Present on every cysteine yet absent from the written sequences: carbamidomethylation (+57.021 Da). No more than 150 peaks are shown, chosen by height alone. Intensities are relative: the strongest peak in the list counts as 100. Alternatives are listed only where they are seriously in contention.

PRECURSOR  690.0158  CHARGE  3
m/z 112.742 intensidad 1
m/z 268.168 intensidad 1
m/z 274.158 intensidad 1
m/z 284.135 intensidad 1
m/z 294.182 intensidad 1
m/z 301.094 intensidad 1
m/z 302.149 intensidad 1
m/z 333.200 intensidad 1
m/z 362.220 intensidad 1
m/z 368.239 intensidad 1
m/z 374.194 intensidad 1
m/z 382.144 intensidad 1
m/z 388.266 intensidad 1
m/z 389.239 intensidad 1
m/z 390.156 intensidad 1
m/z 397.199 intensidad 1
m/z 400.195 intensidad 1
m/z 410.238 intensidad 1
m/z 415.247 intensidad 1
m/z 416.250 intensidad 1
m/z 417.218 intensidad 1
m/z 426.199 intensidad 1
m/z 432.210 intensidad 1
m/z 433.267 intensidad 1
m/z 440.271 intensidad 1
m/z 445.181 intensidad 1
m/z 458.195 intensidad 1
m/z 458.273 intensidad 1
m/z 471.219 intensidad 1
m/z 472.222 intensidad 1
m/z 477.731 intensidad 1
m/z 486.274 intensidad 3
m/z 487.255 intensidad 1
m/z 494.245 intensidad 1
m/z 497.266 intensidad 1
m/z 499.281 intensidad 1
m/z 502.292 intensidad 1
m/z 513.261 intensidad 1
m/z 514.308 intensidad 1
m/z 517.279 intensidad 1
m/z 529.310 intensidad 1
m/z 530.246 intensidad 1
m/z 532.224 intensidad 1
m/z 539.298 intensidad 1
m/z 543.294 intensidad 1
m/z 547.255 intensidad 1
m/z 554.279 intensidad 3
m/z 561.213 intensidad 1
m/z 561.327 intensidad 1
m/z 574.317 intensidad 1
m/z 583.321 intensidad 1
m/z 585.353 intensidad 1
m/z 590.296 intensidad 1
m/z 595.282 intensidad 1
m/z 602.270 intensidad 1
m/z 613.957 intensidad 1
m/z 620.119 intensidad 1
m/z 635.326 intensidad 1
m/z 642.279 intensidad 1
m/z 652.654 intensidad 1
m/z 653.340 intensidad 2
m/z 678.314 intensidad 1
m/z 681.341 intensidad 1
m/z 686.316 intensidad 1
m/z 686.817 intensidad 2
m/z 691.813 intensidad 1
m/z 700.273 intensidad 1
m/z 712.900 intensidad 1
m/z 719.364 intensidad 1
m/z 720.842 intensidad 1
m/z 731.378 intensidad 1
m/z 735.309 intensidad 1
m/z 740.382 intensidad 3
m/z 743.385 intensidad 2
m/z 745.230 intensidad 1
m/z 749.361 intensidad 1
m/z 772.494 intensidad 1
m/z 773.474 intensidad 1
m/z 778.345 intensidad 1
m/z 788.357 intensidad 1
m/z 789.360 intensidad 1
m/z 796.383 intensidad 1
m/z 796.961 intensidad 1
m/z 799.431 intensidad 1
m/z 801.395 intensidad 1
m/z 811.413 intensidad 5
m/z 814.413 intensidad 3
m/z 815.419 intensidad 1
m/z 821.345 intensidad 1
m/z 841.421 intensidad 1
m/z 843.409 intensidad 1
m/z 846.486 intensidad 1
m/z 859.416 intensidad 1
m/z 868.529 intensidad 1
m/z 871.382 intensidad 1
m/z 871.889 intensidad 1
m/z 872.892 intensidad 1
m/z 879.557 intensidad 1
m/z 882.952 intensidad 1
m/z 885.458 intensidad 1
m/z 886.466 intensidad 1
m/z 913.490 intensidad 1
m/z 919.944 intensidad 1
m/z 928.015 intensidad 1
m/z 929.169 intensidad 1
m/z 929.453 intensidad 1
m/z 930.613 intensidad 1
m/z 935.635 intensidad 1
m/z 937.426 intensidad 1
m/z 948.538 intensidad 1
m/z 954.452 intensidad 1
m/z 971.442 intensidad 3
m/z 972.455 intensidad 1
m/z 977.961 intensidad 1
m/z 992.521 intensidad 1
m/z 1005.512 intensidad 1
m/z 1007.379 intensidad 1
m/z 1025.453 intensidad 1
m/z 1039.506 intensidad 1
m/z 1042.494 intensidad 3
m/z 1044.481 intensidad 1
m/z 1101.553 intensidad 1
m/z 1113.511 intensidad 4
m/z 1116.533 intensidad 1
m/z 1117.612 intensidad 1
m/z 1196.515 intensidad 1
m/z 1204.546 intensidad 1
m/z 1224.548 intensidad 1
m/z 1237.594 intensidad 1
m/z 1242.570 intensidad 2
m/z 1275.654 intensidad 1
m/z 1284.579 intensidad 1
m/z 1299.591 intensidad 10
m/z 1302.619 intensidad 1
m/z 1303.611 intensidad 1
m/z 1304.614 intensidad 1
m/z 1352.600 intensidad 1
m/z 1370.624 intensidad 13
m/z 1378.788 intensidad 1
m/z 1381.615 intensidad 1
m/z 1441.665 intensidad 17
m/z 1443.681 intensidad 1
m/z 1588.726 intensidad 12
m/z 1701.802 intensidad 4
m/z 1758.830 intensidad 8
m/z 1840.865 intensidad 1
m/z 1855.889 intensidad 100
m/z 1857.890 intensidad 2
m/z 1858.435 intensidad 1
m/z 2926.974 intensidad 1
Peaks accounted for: 417.22 (y4); 554.28 (y5 +H); 653.34 (y6 +V); 740.38 (y7 +S); 811.41 (y8 +A); 971.44 (y9 +C); 1042.49 (y10 +A); 1113.51 (y11 +A); 1242.57 (y12 +E); 1299.59 (y13 +G); 1370.62 (y14 +A); 1441.67 (y15 +A); 1588.73 (y16 +F); 1701.80 (y17 +L); 1758.83 (y18 +G); 1855.89 (y19 +P); 400.20 (y4-NH3); 397.20 (y8-H2O++); 1025.45 (y10-NH3); 1224.55 (y12-H2O); 1352.60 (y14-H2O); 919.94 (y19-NH3++); 486.27 (int. PGLFA)
Potential peptides:
1. IVPGLFAAGEAACASVHGANR: 99%
PTMs: only the fixed ones
Calculated monoisotopic mass: 2067.0320 Da
Precursor error: -3.1 ppm
Matched intensity: 77%
Bond coverage: 16 of 20
Precursor neutral mass: 2067.026 Da
Stretches of unproven order: I1-V2, G18-R21

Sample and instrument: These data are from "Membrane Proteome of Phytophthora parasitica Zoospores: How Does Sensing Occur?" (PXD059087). The origin of the sample is Phytophthora nicotianae. Conditions of this sample: material: zoospore cell body membrane fraction; time: zoospore stage; medium: V8 liquid medium, then 2% water agar for 7 days, zoospores released in water; extract: membrane-enriched (Mem-PER), SDS-PAGE gel band in-gel tryptic digest. Digestion protease: trypsin. The spectra were recorded on timsTOF Pro.